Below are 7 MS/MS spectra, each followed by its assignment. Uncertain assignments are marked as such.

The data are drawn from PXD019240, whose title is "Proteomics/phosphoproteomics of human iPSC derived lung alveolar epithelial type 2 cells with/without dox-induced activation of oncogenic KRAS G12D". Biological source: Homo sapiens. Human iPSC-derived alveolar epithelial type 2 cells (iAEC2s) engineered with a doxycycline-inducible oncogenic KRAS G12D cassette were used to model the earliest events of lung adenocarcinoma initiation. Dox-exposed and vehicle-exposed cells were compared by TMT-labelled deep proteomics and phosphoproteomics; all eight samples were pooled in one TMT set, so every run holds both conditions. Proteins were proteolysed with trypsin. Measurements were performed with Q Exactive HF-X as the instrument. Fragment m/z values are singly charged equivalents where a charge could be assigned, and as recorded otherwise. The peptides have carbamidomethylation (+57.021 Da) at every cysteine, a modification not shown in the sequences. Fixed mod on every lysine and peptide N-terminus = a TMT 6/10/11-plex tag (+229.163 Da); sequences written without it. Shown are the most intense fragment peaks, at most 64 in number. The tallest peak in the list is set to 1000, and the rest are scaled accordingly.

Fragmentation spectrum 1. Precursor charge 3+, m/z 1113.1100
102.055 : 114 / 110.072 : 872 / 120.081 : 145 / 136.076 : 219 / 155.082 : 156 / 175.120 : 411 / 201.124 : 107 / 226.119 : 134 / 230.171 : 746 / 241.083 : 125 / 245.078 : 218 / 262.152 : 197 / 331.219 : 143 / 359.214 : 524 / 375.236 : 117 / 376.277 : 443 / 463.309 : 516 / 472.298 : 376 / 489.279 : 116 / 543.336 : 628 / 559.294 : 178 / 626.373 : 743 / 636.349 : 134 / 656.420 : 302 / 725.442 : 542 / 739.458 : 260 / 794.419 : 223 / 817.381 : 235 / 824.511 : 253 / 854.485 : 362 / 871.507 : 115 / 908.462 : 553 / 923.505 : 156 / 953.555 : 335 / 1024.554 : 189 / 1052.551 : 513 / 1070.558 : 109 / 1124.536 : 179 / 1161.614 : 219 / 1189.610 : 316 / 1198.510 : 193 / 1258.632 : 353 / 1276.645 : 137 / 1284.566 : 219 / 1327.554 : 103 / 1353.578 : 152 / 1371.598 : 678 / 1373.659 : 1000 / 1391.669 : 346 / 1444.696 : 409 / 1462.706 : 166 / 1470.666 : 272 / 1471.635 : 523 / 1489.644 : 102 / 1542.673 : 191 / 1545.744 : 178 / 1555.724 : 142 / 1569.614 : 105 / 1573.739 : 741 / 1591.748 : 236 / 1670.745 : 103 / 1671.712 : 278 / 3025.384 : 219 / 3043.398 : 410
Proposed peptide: ELAIT(ph)DS(ph)EHS(ph)DAEVSCTDNGTFNLSR [0.75]; alternatively something unlisted [0.25]
Fragment annotation:
102.055 : 114 imm. E / 110.072 : 872 imm. H / 120.081 : 145 imm. F / 136.076 : 219 ? / 155.082 : 156 ? / 175.120 : 411 y1+ / 201.124 : 107 ? / 226.119 : 134 ? / 230.171 : 746 cleaved tag / 241.083 : 125 ? / 245.078 : 218 ? / 262.152 : 197 y2+ / 331.219 : 143 a1+ / 359.214 : 524 b1+ / 375.236 : 117 y3+ / 376.277 : 443 ? / 463.309 : 516 ? / 472.298 : 376 b2+ / 489.279 : 116 y4+ / 543.336 : 628 b3+ / 559.294 : 178 ? / 626.373 : 743 ? / 636.349 : 134 y5+ / 656.420 : 302 b4+ / 725.442 : 542 ? / 739.458 : 260 b5-H3PO4+ / 794.419 : 223 y7+ / 817.381 : 235 ? / 824.511 : 253 ? / 854.485 : 362 b6-H3PO4+ / 871.507 : 115 ? / 908.462 : 553 y8+ / 923.505 : 156 ? / 953.555 : 335 ? / 1024.554 : 189 ? / 1052.551 : 513 ? / 1070.558 : 109 ? / 1124.536 : 179 y10+ / 1161.614 : 219 ? / 1189.610 : 316 ? / 1198.510 : 193 ? / 1258.632 : 353 ? / 1276.645 : 137 ? / 1284.566 : 219 y11+ / 1327.554 : 103 ? / 1353.578 : 152 y12-H2O+ / 1371.598 : 678 y12+ / 1373.659 : 1000 ? / 1391.669 : 346 ? / 1444.696 : 409 ? / 1462.706 : 166 ? / 1470.666 : 272 y13+ / 1471.635 : 523 ? / 1489.644 : 102 ? / 1542.673 : 191 ? / 1545.744 : 178 ? / 1555.724 : 142 ? / 1569.614 : 105 b11-H3PO4+ / 1573.739 : 741 ? / 1591.748 : 236 ? / 1670.745 : 103 y15+ / 1671.712 : 278 ? / 3025.384 : 219 ? / 3043.398 : 410 ?

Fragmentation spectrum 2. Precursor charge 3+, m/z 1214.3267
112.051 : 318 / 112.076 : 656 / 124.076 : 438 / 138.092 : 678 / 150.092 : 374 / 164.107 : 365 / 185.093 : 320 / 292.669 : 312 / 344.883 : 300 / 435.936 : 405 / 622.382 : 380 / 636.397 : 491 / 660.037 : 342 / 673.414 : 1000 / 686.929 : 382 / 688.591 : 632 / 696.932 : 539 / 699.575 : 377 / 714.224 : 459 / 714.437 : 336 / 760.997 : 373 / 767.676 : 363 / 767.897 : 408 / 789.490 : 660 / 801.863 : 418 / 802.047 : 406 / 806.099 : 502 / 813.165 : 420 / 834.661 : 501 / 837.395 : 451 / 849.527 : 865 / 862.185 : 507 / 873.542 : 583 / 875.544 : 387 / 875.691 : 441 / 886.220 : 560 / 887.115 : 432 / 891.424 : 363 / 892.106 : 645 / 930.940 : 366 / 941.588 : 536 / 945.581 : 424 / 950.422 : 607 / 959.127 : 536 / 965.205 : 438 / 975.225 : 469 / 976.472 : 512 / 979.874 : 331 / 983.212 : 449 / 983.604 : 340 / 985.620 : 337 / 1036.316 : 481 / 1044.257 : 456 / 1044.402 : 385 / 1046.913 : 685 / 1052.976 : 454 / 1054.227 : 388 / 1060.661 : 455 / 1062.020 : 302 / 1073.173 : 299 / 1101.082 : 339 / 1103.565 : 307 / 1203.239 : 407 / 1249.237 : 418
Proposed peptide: FLHPSPPGPPTPIRSVLAPQPSTSNS(ph)QRLPR [0.15]; alternatively AKIINICIWLLS(ph)SSVGIS(ph)AIVLGGT(ph)K [0.10]; alternatively AKIINICIWLLSSS(ph)VGIS(ph)AIVLGGT(ph)K [0.10]; alternatively AKIINICIWLLSS(ph)SVGIS(ph)AIVLGGT(ph)K [0.10]; alternatively something unlisted [0.55]
Fragment annotation (first sequence): none

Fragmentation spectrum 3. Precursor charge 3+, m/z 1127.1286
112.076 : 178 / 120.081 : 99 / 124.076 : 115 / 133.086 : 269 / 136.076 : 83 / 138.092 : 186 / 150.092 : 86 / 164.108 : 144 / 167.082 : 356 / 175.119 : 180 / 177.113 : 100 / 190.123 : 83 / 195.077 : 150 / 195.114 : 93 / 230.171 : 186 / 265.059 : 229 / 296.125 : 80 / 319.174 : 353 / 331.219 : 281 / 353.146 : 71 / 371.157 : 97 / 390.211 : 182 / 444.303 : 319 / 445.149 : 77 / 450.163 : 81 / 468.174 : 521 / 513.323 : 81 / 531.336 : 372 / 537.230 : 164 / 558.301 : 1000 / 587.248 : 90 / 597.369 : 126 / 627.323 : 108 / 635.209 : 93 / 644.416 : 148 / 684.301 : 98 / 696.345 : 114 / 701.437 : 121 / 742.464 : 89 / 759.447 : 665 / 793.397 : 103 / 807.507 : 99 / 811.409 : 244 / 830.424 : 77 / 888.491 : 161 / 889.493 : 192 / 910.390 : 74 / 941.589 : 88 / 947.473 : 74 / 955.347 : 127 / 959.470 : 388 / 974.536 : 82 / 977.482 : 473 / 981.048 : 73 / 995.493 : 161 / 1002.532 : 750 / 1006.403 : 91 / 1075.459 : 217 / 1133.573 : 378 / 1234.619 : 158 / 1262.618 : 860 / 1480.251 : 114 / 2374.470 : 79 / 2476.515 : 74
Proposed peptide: TISIDENMEPS(ph)PTGDFY(ph)PSPSS(ph)PAAGSR [0.30]; alternatively TISIDENMEPS(ph)PTGDFYPS(ph)PSS(ph)PAAGSR [0.30]; alternatively TISIDENMEPS(ph)PT(ph)GDFYPSPSS(ph)PAAGSR [0.15]; alternatively TISIDENMEPSPTGDFY(ph)PS(ph)PSS(ph)PAAGSR [0.10]; alternatively something unlisted [0.15]
Fragment annotation (first sequence):
112.076 : 178 ? / 120.081 : 99 imm. F / 124.076 : 115 ? / 133.086 : 269 ? / 136.076 : 83 imm. Y / 138.092 : 186 ? / 150.092 : 86 ? / 164.108 : 144 ? / 167.082 : 356 ? / 175.119 : 180 y1+ / 177.113 : 100 ? / 190.123 : 83 ? / 195.077 : 150 ? / 195.114 : 93 ? / 230.171 : 186 cleaved tag / 265.059 : 229 int PS(ph) / 296.125 : 80 ? / 319.174 : 353 y3+ / 331.219 : 281 b1+ / 353.146 : 71 ? / 371.157 : 97 int PTGD / 390.211 : 182 y4+ / 444.303 : 319 b2+ / 445.149 : 77 ? / 450.163 : 81 ? / 468.174 : 521 ? / 513.323 : 81 b3-H2O+ / 531.336 : 372 b3+ / 537.230 : 164 ? / 558.301 : 1000 y6+ / 587.248 : 90 ? / 597.369 : 126 ? / 627.323 : 108 y7-H3PO4+ / 635.209 : 93 int PS(ph)PTGD / 644.416 : 148 b4+ / 684.301 : 98 ? / 696.345 : 114 ? / 701.437 : 121 ? / 742.464 : 89 ? / 759.447 : 665 b5+ / 793.397 : 103 ? / 807.507 : 99 ? / 811.409 : 244 y9-H3PO4+ / 830.424 : 77 ? / 888.491 : 161 b6+ / 889.493 : 192 ? / 910.390 : 74 ? / 941.589 : 88 ? / 947.473 : 74 ? / 955.347 : 127 ? / 959.470 : 388 ? / 974.536 : 82 a7+ / 977.482 : 473 ? / 981.048 : 73 ? / 995.493 : 161 y11-H3PO4+ / 1002.532 : 750 b7+ / 1006.403 : 91 ? / 1075.459 : 217 y11-H2O+ / 1133.573 : 378 b8+ / 1234.619 : 158 a9+ / 1262.618 : 860 b9+ / 1480.251 : 114 ? / 2374.470 : 79 ? / 2476.515 : 74 ?

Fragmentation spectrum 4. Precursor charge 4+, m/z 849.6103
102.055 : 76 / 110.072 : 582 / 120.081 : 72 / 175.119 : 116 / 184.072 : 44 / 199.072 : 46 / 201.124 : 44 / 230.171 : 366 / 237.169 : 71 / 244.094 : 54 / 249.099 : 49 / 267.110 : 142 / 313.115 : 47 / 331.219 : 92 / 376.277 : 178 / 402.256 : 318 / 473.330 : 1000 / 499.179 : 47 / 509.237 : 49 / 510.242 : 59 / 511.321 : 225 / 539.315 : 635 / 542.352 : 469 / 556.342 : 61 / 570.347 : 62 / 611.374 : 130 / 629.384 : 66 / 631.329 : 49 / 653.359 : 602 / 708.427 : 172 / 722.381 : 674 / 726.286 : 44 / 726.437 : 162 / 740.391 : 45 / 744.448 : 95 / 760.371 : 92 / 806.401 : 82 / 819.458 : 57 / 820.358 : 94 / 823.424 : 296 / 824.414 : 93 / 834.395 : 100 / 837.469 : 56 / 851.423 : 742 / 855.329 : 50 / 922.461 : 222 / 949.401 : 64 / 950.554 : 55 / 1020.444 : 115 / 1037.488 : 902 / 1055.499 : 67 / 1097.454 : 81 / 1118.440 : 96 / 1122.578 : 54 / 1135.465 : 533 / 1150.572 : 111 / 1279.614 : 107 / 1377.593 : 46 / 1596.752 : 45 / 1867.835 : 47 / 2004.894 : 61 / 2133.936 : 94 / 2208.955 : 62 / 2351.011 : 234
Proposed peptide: TAHNS(ph)EADLEES(ph)FNEHELEPSS(ph)PK [0.98]
Fragment annotation:
102.055 : 76 imm. E / 110.072 : 582 imm. H / 120.081 : 72 imm. F / 175.119 : 116 ? / 184.072 : 44 ? / 199.072 : 46 ? / 201.124 : 44 ? / 230.171 : 366 cleaved tag / 237.169 : 71 y2++ / 244.094 : 54 int NE / 249.099 : 49 int EH-H2O / 267.110 : 142 int EH / 313.115 : 47 ? / 331.219 : 92 b1+ / 376.277 : 178 y1+ / 402.256 : 318 b2+ / 473.330 : 1000 y2+ / 499.179 : 47 ? / 509.237 : 49 int EHEL / 510.242 : 59 ? / 511.321 : 225 a3+ / 539.315 : 635 b3+ / 542.352 : 469 y3-H3PO4+ / 556.342 : 61 ? / 570.347 : 62 ? / 611.374 : 130 ? / 629.384 : 66 y4-H3PO4+ / 631.329 : 49 ? / 653.359 : 602 b4+ / 708.427 : 172 ? / 722.381 : 674 b5-H3PO4+ / 726.286 : 44 ? / 726.437 : 162 y5-H3PO4+ / 740.391 : 45 ? / 744.448 : 95 ? / 760.371 : 92 ? / 806.401 : 82 y5-H2O+ / 819.458 : 57 ? / 820.358 : 94 b5+ / 823.424 : 296 ? / 824.414 : 93 y5+ / 834.395 : 100 ? / 837.469 : 56 ? / 851.423 : 742 b6-H3PO4+ / 855.329 : 50 ? / 922.461 : 222 b7-H3PO4+ / 949.401 : 64 b6+ / 950.554 : 55 ? / 1020.444 : 115 b7+ / 1037.488 : 902 b8-H3PO4+ / 1055.499 : 67 ? / 1097.454 : 81 ? / 1118.440 : 96 b8-NH3+ / 1122.578 : 54 ? / 1135.465 : 533 b8+ / 1150.572 : 111 b9-H3PO4+ / 1279.614 : 107 b10-H3PO4+ / 1377.593 : 46 b10+ / 1596.752 : 45 ? / 1867.835 : 47 ? / 2004.894 : 61 ? / 2133.936 : 94 ? / 2208.955 : 62 ? / 2351.011 : 234 ?

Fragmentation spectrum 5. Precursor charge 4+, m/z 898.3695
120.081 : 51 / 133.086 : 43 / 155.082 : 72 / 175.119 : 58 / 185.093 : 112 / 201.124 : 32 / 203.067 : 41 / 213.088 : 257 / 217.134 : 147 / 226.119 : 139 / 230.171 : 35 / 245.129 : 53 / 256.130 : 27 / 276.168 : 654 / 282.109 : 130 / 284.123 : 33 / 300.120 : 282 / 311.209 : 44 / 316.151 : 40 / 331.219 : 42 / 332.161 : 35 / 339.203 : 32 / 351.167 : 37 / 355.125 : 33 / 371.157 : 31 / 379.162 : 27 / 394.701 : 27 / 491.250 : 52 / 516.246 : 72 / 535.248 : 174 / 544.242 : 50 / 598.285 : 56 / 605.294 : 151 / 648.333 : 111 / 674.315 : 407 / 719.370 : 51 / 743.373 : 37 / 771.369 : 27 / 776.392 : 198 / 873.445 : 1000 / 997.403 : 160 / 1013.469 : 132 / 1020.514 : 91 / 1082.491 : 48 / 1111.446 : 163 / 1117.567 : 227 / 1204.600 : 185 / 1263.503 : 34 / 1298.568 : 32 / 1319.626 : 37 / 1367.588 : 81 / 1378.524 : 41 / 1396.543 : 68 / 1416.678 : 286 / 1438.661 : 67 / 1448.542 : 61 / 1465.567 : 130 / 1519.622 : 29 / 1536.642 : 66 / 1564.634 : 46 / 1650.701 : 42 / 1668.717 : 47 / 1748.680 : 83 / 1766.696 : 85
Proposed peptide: TCNS(ph)PQNST(ph)DS(ph)VSDIVPDSPFPGALGSDTR [0.25]; alternatively TCNS(ph)PQNST(ph)DSVS(ph)DIVPDSPFPGALGSDTR [0.20]; alternatively TCNS(ph)PQNS(ph)TDS(ph)VSDIVPDSPFPGALGSDTR [0.20]; alternatively TCNS(ph)PQNS(ph)TDSVS(ph)DIVPDSPFPGALGSDTR [0.20]
Fragment annotation (first sequence):
120.081 : 51 imm. F / 133.086 : 43 ? / 155.082 : 72 int PG / 175.119 : 58 y1+ / 185.093 : 112 int SP / 201.124 : 32 ? / 203.067 : 41 int SD / 213.088 : 257 int PD / 217.134 : 147 int PF-CO / 226.119 : 139 int PQ / 230.171 : 35 cleaved tag / 245.129 : 53 int PF / 256.130 : 27 ? / 276.168 : 654 y2+ / 282.109 : 130 int PDS-H2O / 284.123 : 33 ? / 300.120 : 282 int PDS / 311.209 : 44 ? / 316.151 : 40 int SDI / 331.219 : 42 b1+ / 332.161 : 35 int SPF / 339.203 : 32 int PGAL / 351.167 : 37 ? / 355.125 : 33 ? / 371.157 : 31 ? / 379.162 : 27 ? / 394.701 : 27 ? / 491.250 : 52 b2+ / 516.246 : 72 ? / 535.248 : 174 y5+ / 544.242 : 50 int PDSPF / 598.285 : 56 ? / 605.294 : 151 b3+ / 648.333 : 111 y6+ / 674.315 : 407 b4-H3PO4+ / 719.370 : 51 y7+ / 743.373 : 37 ? / 771.369 : 27 b5-H3PO4+ / 776.392 : 198 y8+ / 873.445 : 1000 y9+ / 997.403 : 160 b6+ / 1013.469 : 132 b7-H3PO4+ / 1020.514 : 91 y10+ / 1082.491 : 48 ? / 1111.446 : 163 b7+ / 1117.567 : 227 y11+ / 1204.600 : 185 y12+ / 1263.503 : 34 ? / 1298.568 : 32 ? / 1319.626 : 37 y13+ / 1367.588 : 81 ? / 1378.524 : 41 ? / 1396.543 : 68 b10-H3PO4+ / 1416.678 : 286 y14+ / 1438.661 : 67 ? / 1448.542 : 61 ? / 1465.567 : 130 ? / 1519.622 : 29 ? / 1536.642 : 66 ? / 1564.634 : 46 ? / 1650.701 : 42 ? / 1668.717 : 47 ? / 1748.680 : 83 ? / 1766.696 : 85 ?

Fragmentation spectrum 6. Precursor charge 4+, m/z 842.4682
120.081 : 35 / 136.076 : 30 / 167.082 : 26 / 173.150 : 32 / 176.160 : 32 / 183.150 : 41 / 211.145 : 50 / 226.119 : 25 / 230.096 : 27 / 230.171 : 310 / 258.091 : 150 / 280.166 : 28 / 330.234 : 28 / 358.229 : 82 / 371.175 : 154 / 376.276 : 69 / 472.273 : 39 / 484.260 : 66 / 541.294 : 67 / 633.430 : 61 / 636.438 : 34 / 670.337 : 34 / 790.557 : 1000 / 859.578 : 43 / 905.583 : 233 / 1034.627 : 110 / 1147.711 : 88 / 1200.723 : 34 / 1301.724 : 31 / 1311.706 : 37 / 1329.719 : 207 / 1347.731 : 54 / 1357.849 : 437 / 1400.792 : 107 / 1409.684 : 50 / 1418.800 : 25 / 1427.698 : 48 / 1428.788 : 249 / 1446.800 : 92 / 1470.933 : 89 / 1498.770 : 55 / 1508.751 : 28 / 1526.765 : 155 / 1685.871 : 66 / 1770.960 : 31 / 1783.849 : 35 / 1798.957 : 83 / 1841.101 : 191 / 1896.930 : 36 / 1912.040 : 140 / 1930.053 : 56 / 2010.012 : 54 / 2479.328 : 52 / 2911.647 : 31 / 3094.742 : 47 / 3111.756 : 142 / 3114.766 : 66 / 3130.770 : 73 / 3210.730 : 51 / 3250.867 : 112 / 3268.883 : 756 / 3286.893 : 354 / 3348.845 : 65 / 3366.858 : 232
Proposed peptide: QNS(ph)EGSASKVPCILPIIEN(deam)GKK [0.90]
Fragment annotation:
120.081 : 35 ? / 136.076 : 30 ? / 167.082 : 26 ? / 173.150 : 32 ? / 176.160 : 32 ? / 183.150 : 41 int LP-CO / 211.145 : 50 int LP / 226.119 : 25 ? / 230.096 : 27 int PC-CO / 230.171 : 310 cleaved tag / 258.091 : 150 int PC / 280.166 : 28 ? / 330.234 : 28 a1+ / 358.229 : 82 b1+ / 371.175 : 154 int PCI / 376.276 : 69 y1+ / 472.273 : 39 b2+ / 484.260 : 66 int PCIL / 541.294 : 67 b3-H3PO4+ / 633.430 : 61 ? / 636.438 : 34 ? / 670.337 : 34 b4-H3PO4+ / 790.557 : 1000 y3+ / 859.578 : 43 ? / 905.583 : 233 y4+ / 1034.627 : 110 y5+ / 1147.711 : 88 y6+ / 1200.723 : 34 ? / 1301.724 : 31 ? / 1311.706 : 37 ? / 1329.719 : 207 b9-H3PO4+ / 1347.731 : 54 ? / 1357.849 : 437 y8+ / 1400.792 : 107 ? / 1409.684 : 50 b9-H2O+ / 1418.800 : 25 ? / 1427.698 : 48 b9+ / 1428.788 : 249 b10-H3PO4+ / 1446.800 : 92 ? / 1470.933 : 89 y9+ / 1498.770 : 55 a10+ / 1508.751 : 28 b10-H2O+ / 1526.765 : 155 b10+ / 1685.871 : 66 b12-H3PO4+ / 1770.960 : 31 ? / 1783.849 : 35 b12+ / 1798.957 : 83 b13-H3PO4+ / 1841.101 : 191 y12+ / 1896.930 : 36 b13+ / 1912.040 : 140 b14-H3PO4+ / 1930.053 : 56 ? / 2010.012 : 54 b14+ / 2479.328 : 52 b19-H3PO4+ / 2911.647 : 31 y21-H3PO4+ / 3094.742 : 47 ? / 3111.756 : 142 ? / 3114.766 : 66 ? / 3130.770 : 73 ? / 3210.730 : 51 ? / 3250.867 : 112 ? / 3268.883 : 756 ? / 3286.893 : 354 ? / 3348.845 : 65 ? / 3366.858 : 232 precursor+

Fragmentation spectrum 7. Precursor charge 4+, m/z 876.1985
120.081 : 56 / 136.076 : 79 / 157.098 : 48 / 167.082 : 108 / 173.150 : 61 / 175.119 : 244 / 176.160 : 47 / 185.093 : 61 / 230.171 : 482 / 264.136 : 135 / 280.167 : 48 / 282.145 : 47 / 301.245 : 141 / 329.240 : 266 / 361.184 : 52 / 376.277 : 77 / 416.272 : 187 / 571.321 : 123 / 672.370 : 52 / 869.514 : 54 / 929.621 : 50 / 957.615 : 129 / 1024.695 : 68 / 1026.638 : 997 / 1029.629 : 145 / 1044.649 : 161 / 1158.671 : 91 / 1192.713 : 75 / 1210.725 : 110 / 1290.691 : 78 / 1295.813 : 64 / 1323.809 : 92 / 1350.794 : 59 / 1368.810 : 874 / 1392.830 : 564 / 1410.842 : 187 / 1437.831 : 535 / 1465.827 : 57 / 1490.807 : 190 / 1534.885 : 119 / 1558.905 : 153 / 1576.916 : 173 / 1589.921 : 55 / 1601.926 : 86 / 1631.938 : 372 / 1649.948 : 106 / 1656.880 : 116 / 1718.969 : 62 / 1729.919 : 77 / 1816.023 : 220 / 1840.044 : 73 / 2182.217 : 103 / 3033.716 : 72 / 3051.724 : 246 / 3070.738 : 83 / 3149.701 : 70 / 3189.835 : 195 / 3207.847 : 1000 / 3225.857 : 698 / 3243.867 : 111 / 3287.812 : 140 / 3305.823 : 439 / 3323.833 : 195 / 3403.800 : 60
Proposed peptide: VSPSKSPS(ph)LS(ph)PSPPS(ph)PLEKTPLGER [0.70]; alternatively VSPSKS(ph)PSLS(ph)PSPPS(ph)PLEKTPLGER [0.20]
Fragment annotation (first sequence):
120.081 : 56 ? / 136.076 : 79 ? / 157.098 : 48 int SP-CO / 167.082 : 108 int SP-H2O / 173.150 : 61 ? / 175.119 : 244 y1+ / 176.160 : 47 ? / 185.093 : 61 int SP / 230.171 : 482 cleaved tag / 264.136 : 135 int PSP-H2O / 280.167 : 48 ? / 282.145 : 47 int PSP / 301.245 : 141 a1+ / 329.240 : 266 b1+ / 361.184 : 52 y3+ / 376.277 : 77 ? / 416.272 : 187 b2+ / 571.321 : 123 y5+ / 672.370 : 52 y6+ / 869.514 : 54 ? / 929.621 : 50 a5+ / 957.615 : 129 b5+ / 1024.695 : 68 ? / 1026.638 : 997 b6-H2O+ / 1029.629 : 145 y7+ / 1044.649 : 161 b6+ / 1158.671 : 91 y8+ / 1192.713 : 75 ? / 1210.725 : 110 b8-H3PO4+ / 1290.691 : 78 b8-H2O+ / 1295.813 : 64 ? / 1323.809 : 92 b9-H3PO4+ / 1350.794 : 59 y10-H2O+ / 1368.810 : 874 y10+ / 1392.830 : 564 ? / 1410.842 : 187 ? / 1437.831 : 535 y11-H3PO4+ / 1465.827 : 57 ? / 1490.807 : 190 b10-H3PO4+ / 1534.885 : 119 y12-H3PO4+ / 1558.905 : 153 ? / 1576.916 : 173 ? / 1589.921 : 55 ? / 1601.926 : 86 ? / 1631.938 : 372 y13-H3PO4+ / 1649.948 : 106 ? / 1656.880 : 116 ? / 1718.969 : 62 y14-H3PO4+ / 1729.919 : 77 y13+ / 1816.023 : 220 y15-H3PO4+ / 1840.044 : 73 ? / 2182.217 : 103 ? / 3033.716 : 72 ? / 3051.724 : 246 ? / 3070.738 : 83 ? / 3149.701 : 70 ? / 3189.835 : 195 ? / 3207.847 : 1000 ? / 3225.857 : 698 ? / 3243.867 : 111 ? / 3287.812 : 140 ? / 3305.823 : 439 ? / 3323.833 : 195 ? / 3403.800 : 60 ?